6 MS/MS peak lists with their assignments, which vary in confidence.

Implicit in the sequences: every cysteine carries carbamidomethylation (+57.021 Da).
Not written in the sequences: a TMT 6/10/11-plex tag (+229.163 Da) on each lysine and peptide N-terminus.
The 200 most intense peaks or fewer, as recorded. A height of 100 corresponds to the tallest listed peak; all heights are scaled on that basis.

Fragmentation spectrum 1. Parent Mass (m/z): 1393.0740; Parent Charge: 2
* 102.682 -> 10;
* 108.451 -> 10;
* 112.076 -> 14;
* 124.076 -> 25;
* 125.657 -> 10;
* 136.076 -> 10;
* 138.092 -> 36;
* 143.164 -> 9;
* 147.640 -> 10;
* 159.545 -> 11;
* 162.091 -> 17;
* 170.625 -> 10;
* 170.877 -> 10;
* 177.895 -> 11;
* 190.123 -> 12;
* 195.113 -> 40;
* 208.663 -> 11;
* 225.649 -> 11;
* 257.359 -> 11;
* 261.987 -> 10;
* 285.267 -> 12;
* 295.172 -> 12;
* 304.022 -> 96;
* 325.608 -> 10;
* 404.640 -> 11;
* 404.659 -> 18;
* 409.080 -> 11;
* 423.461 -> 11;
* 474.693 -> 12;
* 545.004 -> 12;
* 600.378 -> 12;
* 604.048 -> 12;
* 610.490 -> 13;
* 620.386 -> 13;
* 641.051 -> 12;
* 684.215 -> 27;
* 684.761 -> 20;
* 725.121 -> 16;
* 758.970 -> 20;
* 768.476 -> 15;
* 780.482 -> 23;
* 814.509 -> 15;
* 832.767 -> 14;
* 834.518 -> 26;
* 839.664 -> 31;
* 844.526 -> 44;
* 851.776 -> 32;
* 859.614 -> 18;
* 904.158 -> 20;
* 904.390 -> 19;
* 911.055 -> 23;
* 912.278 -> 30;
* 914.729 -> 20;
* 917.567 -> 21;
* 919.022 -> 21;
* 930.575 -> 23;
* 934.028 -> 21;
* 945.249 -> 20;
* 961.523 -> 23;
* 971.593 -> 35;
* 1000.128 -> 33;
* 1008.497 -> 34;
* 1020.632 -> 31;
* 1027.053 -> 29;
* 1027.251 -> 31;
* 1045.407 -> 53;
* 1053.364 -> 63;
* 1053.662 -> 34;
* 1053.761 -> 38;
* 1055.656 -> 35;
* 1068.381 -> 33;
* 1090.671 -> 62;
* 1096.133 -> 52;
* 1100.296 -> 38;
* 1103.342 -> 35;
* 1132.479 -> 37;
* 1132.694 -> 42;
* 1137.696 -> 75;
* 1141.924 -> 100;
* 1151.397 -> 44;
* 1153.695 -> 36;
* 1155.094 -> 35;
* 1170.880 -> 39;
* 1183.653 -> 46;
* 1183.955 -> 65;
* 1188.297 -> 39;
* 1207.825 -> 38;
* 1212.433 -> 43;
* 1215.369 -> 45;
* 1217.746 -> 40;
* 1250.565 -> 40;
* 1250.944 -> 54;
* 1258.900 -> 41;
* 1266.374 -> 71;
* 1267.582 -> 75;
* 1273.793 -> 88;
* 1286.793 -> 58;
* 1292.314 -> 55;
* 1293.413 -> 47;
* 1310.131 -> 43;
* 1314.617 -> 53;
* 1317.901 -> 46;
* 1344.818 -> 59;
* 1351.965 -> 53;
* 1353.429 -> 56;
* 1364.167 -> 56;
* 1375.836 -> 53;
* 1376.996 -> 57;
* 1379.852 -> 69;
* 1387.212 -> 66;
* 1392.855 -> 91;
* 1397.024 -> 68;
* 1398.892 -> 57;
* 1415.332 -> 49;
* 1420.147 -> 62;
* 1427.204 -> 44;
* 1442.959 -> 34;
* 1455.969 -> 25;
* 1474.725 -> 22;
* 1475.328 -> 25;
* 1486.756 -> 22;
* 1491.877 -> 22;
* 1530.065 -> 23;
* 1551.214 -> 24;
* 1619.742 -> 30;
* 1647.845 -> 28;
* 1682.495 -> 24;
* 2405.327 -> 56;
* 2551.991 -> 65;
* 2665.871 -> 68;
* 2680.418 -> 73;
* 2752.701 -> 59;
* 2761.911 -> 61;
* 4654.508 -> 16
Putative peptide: none found

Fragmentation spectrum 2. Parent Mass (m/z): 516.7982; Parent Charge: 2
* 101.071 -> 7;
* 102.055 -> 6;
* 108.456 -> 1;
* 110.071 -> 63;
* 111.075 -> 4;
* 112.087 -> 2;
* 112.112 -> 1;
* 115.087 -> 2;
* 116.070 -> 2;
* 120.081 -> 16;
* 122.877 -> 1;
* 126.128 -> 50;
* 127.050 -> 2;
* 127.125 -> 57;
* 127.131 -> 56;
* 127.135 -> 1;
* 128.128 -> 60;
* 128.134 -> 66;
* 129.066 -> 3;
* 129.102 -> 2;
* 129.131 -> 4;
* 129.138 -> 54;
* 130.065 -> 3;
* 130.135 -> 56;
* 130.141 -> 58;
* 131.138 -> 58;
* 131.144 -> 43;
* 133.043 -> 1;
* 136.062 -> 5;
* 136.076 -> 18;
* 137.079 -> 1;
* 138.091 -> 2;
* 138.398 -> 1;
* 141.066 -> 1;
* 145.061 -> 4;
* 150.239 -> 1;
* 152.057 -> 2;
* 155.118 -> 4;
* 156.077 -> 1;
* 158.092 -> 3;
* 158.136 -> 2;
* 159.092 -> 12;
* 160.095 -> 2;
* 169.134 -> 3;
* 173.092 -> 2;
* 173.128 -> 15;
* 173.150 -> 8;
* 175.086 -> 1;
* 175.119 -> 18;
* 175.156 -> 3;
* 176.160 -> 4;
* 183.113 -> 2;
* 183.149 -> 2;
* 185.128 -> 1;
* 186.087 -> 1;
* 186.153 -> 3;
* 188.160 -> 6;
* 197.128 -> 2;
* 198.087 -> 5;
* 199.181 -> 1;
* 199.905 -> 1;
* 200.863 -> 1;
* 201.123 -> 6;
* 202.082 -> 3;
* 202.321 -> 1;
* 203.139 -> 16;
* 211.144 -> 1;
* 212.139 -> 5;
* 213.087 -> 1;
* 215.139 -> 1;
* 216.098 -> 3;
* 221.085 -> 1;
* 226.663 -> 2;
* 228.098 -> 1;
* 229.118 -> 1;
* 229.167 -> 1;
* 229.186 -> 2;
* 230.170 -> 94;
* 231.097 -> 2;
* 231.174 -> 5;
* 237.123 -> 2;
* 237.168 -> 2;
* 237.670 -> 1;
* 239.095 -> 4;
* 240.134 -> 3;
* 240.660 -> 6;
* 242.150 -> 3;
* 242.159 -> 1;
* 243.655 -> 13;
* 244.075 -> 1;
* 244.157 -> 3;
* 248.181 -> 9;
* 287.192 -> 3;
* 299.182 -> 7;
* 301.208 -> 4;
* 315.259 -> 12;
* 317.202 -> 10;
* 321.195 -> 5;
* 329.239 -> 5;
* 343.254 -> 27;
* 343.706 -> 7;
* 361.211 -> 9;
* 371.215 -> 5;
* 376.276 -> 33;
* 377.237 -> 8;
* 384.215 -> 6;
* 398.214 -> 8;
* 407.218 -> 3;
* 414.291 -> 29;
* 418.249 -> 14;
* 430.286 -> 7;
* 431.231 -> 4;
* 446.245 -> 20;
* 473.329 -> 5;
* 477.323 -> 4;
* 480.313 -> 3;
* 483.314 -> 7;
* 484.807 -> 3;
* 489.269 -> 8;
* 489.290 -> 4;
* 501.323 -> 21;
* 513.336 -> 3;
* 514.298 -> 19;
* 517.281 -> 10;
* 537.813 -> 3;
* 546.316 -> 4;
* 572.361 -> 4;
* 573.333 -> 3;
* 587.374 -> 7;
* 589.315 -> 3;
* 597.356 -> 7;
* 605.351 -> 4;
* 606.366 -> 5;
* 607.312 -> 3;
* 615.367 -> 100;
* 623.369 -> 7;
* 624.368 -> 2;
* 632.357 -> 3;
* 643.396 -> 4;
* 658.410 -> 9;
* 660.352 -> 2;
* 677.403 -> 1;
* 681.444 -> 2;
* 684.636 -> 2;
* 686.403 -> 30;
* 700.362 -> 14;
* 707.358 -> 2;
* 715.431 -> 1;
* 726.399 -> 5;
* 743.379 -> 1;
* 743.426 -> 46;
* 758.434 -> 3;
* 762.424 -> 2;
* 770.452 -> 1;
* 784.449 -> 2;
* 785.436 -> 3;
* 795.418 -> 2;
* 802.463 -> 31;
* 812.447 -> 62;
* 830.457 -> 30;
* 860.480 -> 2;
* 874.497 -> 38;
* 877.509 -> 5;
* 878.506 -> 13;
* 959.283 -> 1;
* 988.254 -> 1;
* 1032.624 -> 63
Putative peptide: IASNAGSIA
Confidence: 0.85
Explained peaks: 126.13 -> reporter, 127.13 -> reporter, 127.13 -> reporter, 127.14 -> reporter, 128.13 -> reporter, 128.13 -> reporter, 129.13 -> reporter, 129.14 -> reporter, 130.14 -> reporter, 130.14 -> reporter, 131.14 -> reporter, 131.14 -> reporter, 185.13 -> y2-H2O, 198.09 -> int AGS-H2O, 203.14 -> y2, 216.10 -> int AGS, 230.17 -> whole tag, 231.17 -> whole tag isotope, 315.26 -> a1, 343.25 -> b1, 414.29 -> b2, 473.33 -> a3, 483.31 -> b3-H2O, 501.32 -> b3, 587.37 -> a4, 597.36 -> b4-H2O, 615.37 -> b4, 658.41 -> a5, 686.40 -> b5, 715.43 -> a6, 726.40 -> b6-NH3, 743.43 -> b6, 802.46 -> a7, 812.45 -> b7-H2O, 830.46 -> b7

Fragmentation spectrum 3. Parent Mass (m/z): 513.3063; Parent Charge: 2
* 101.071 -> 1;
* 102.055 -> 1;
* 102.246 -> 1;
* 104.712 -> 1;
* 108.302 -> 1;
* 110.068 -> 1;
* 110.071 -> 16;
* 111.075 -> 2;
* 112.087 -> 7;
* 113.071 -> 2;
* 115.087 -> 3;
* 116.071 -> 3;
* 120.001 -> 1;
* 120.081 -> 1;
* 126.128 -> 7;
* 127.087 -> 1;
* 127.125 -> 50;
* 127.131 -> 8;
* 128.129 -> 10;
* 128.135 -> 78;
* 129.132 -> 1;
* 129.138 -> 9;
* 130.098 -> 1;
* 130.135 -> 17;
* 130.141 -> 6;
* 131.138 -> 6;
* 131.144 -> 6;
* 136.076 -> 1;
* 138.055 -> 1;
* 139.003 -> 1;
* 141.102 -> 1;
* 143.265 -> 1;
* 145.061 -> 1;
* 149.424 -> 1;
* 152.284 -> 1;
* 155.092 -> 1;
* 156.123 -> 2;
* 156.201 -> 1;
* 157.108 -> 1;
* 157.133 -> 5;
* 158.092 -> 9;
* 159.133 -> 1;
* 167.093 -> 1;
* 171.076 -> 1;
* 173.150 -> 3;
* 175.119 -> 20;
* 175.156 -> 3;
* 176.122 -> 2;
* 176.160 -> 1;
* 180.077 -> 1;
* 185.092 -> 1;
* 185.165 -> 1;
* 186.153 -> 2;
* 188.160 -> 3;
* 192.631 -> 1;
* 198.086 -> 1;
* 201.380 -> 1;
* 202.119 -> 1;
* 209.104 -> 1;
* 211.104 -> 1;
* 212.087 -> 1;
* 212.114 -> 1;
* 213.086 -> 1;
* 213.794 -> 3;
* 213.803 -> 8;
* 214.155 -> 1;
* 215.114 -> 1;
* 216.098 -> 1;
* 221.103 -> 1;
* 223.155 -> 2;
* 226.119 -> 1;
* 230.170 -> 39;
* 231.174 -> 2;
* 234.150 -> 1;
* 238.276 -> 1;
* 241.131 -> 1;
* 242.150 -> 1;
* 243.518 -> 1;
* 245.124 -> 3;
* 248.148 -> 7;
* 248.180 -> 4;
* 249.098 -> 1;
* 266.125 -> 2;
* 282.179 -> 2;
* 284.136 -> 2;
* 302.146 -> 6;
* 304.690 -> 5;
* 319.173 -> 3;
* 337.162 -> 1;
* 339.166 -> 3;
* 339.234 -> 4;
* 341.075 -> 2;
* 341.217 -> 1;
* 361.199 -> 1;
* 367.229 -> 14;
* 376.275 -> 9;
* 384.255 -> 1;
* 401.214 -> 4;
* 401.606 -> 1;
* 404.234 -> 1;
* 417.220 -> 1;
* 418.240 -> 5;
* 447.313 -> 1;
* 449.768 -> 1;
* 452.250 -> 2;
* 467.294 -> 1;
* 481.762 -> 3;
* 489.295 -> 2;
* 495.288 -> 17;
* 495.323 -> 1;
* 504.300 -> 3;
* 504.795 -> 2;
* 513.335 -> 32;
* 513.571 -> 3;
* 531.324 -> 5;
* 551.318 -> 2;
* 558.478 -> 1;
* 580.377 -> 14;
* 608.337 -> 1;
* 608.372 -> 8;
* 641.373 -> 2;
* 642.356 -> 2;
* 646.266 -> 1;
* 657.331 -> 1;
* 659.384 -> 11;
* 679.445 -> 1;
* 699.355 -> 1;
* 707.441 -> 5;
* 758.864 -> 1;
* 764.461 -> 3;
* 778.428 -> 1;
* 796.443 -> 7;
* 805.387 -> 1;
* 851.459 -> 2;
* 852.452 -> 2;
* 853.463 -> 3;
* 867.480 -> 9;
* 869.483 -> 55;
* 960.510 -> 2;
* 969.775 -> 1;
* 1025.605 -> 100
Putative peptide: HQIVGSR
Confidence: 0.90
Explained peaks: 101.07 -> imm. Q, 110.07 -> imm. H, 111.08 -> imm. H isotope, 112.09 -> imm. R-NH3, 126.13 -> reporter, 127.13 -> reporter, 127.13 -> reporter, 128.13 -> reporter, 128.14 -> reporter, 129.13 -> reporter, 129.14 -> reporter, 130.14 -> reporter, 130.14 -> reporter, 131.14 -> reporter, 131.14 -> reporter, 157.11 -> y1-H2O, 158.09 -> y1-NH3, 175.12 -> y1, 176.12 -> y1 isotope, 230.17 -> whole tag, 231.17 -> whole tag isotope, 245.12 -> y2-NH3, 302.15 -> y3-NH3, 319.17 -> y3, 339.23 -> a1, 341.22 -> int QIV, 367.23 -> b1, 401.21 -> y4-NH3, 418.24 -> y4, 467.29 -> a2, 495.29 -> b2, 504.30 -> parent-H2O^2, 504.80 -> parent-NH3^2, 531.32 -> y5, 580.38 -> a3, 608.37 -> b3, 641.37 -> y6-H2O, 642.36 -> y6-NH3, 659.38 -> y6, 679.45 -> a4, 707.44 -> b4, 764.46 -> b5, 1025.61 -> parent

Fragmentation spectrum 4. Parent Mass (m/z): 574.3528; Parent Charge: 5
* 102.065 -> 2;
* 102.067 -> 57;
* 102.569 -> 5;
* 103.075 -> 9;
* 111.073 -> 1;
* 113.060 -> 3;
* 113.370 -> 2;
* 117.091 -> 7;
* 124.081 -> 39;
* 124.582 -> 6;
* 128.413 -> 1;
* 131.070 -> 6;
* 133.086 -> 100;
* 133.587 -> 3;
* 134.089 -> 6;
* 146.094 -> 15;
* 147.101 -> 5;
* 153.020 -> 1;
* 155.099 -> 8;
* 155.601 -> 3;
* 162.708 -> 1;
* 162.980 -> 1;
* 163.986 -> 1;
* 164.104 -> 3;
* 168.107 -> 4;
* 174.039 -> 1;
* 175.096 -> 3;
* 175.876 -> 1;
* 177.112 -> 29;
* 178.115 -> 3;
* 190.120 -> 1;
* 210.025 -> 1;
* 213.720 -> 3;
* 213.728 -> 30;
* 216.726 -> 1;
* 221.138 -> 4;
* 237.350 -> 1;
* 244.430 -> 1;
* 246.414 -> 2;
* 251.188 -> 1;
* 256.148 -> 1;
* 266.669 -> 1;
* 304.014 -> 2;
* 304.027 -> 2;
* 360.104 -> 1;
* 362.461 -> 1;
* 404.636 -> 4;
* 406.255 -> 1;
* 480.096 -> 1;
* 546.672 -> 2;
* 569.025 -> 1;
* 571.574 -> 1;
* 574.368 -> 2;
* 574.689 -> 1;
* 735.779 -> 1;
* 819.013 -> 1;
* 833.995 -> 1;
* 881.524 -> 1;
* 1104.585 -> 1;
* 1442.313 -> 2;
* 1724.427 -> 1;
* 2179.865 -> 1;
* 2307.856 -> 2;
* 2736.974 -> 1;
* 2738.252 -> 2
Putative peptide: unassigned

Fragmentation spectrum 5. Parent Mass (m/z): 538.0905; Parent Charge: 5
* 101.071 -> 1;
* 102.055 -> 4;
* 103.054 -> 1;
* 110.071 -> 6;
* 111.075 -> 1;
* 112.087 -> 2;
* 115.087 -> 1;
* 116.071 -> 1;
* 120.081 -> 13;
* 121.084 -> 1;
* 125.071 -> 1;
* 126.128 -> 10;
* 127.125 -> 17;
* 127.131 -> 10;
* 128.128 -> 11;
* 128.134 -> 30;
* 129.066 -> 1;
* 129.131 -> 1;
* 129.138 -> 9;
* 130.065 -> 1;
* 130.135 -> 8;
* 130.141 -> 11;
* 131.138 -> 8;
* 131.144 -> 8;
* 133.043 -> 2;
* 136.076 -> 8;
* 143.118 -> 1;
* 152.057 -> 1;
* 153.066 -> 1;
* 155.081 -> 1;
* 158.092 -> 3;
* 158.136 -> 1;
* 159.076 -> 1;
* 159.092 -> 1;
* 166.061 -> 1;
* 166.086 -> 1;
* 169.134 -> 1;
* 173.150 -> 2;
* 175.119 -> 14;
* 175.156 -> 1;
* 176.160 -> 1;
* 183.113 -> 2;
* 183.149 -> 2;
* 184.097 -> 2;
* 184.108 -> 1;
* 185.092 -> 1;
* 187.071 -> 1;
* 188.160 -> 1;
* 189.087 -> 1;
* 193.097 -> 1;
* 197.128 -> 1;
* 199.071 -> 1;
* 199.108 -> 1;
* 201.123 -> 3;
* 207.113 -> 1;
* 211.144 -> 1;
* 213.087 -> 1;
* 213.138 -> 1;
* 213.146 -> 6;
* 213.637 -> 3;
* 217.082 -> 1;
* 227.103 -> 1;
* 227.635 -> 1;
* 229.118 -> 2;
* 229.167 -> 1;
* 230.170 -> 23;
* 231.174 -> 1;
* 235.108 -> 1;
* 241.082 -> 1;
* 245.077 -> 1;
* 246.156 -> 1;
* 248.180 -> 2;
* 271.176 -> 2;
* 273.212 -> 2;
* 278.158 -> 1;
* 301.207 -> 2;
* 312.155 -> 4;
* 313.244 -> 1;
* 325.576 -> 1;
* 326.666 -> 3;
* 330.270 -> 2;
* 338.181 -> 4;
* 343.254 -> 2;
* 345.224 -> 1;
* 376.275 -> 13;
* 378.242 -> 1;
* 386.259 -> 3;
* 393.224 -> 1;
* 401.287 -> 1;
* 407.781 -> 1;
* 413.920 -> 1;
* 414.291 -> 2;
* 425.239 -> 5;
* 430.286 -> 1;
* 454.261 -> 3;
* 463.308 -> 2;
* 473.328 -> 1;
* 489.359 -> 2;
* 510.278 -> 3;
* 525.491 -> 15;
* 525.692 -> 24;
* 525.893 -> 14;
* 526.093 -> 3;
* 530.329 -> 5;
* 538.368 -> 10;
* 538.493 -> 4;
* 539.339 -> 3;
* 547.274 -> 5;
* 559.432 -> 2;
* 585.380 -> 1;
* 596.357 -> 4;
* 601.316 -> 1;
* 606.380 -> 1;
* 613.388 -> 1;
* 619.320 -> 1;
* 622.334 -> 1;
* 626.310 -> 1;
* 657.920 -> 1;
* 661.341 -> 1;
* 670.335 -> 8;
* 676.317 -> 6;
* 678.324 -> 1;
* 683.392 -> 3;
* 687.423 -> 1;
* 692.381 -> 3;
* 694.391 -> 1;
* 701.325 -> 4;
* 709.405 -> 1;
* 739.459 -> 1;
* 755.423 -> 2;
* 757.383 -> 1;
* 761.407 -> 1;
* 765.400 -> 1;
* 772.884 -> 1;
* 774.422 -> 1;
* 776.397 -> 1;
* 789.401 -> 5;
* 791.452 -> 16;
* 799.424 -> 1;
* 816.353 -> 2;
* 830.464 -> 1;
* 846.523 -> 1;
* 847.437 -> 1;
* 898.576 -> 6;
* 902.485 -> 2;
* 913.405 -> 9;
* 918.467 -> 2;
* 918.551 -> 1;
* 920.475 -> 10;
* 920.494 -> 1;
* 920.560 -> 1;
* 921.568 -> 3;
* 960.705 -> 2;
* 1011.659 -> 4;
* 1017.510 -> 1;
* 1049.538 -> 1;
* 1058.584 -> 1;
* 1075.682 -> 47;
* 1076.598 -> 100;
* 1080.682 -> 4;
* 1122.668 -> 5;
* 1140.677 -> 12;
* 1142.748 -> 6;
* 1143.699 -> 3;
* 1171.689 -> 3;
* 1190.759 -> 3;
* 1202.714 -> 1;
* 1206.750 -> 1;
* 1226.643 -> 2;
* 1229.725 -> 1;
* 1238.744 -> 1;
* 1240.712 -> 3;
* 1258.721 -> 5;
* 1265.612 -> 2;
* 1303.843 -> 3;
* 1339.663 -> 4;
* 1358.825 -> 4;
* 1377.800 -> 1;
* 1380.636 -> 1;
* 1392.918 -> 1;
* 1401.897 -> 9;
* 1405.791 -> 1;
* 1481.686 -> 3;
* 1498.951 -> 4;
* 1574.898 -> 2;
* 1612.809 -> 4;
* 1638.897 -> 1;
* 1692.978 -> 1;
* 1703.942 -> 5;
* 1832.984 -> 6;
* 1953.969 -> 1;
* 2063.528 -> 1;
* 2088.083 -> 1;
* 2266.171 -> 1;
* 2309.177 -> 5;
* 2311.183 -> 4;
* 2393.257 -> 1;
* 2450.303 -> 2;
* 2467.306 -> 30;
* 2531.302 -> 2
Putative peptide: not identified

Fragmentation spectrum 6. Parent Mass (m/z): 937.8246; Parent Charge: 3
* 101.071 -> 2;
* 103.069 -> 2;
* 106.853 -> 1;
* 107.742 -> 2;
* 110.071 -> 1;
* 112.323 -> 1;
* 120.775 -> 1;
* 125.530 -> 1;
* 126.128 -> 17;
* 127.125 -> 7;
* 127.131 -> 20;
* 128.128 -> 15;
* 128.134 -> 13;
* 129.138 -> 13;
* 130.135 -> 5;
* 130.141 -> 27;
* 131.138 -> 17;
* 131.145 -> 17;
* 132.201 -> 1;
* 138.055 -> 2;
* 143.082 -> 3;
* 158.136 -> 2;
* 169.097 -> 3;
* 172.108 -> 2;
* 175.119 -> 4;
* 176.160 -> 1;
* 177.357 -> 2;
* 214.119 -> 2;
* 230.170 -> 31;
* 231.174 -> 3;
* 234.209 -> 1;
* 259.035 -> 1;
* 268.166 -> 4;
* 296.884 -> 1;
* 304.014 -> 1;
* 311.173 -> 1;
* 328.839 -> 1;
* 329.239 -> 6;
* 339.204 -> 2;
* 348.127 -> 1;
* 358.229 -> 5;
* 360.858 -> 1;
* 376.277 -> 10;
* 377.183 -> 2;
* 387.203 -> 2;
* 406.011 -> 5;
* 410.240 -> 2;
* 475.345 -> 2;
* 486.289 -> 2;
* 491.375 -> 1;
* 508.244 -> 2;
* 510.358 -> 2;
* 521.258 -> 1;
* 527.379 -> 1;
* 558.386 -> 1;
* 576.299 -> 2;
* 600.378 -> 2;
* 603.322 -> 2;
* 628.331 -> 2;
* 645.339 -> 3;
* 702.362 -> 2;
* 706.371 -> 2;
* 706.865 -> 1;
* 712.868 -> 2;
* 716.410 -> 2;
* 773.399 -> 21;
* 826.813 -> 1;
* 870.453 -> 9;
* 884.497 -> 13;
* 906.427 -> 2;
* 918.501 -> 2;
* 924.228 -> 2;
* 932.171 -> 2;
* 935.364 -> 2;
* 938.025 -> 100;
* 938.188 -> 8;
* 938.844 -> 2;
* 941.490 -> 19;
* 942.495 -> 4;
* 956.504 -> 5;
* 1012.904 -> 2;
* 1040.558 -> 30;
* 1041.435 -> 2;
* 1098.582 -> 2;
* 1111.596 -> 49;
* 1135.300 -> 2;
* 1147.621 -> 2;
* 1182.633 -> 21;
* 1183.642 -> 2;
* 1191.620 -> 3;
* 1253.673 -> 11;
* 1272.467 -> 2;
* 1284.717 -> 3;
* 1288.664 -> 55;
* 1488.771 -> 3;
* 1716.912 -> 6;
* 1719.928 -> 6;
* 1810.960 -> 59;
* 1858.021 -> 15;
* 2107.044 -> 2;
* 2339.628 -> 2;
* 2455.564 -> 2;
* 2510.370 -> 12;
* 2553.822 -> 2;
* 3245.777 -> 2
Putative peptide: no confident match

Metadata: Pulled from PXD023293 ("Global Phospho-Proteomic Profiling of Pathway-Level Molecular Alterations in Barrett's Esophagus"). Taxonomy: Homo sapiens. The sample was digested using trypsin. Mass spectrometer: Q Exactive HF-X. Fragments with a clear isotope pattern were recalculated as singly charged ions.